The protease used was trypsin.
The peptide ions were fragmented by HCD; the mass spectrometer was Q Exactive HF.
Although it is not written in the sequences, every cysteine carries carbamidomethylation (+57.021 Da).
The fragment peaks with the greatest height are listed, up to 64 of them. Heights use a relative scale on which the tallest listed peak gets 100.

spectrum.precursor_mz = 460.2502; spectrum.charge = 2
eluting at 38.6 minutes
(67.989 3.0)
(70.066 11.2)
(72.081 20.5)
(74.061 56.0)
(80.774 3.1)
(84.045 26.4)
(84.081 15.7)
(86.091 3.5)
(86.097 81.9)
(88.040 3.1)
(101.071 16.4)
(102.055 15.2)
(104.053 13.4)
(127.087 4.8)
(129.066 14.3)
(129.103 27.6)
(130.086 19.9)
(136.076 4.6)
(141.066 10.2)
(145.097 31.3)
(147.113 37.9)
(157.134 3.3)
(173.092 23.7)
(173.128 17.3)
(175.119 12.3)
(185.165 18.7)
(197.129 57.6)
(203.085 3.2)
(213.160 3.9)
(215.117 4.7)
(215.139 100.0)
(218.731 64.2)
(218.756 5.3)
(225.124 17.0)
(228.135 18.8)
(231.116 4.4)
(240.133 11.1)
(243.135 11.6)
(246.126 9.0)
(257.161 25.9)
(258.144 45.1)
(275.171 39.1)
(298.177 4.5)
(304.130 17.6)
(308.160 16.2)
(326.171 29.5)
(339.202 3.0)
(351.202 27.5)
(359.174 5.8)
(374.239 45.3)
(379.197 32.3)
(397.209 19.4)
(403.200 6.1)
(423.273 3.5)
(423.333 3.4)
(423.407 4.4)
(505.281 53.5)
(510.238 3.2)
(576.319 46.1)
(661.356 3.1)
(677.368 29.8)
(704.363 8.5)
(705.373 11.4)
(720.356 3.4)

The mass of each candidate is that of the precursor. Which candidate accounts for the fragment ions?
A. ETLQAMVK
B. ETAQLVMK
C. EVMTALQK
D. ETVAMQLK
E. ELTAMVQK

ELTAMVQK, labeled E. b and y ions with a match: 2 for A, 1 for B, 2 for C, 1 for D and 7 for E.

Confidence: 0.99
Fragment annotation:
| m/z | ion |
|---|---|
| 72.081 | immonium V |
| 74.061 | immonium T |
| 84.045 | immonium E-H2O |
| 84.081 | immonium K-NH3 |
| 86.097 | immonium L/I |
| 101.071 | immonium Q |
| 102.055 | a1 |
| 104.053 | immonium M |
| 129.103 | y1-H2O |
| 130.086 | y1-NH3 |
| 145.097 | TA-CO internal |
| 147.113 | y1 |
| 173.092 | TA internal |
| 203.085 | AM internal |
| 215.139 | a2 |
| 225.124 | b2-H2O |
| 228.135 | VQ internal |
| 231.116 | MV internal |
| 243.135 | b2 |
| 257.161 | y2-H2O |
| 258.144 | y2-NH3 |
| 275.171 | y2 |
| 326.171 | b3-H2O |
| 359.174 | MVQ internal |
| 374.239 | y3 |
| 397.209 | b4-H2O |
| 403.200 | TAMV internal |
| 505.281 | y4 |
| 576.319 | y5 |
| 677.368 | y6 |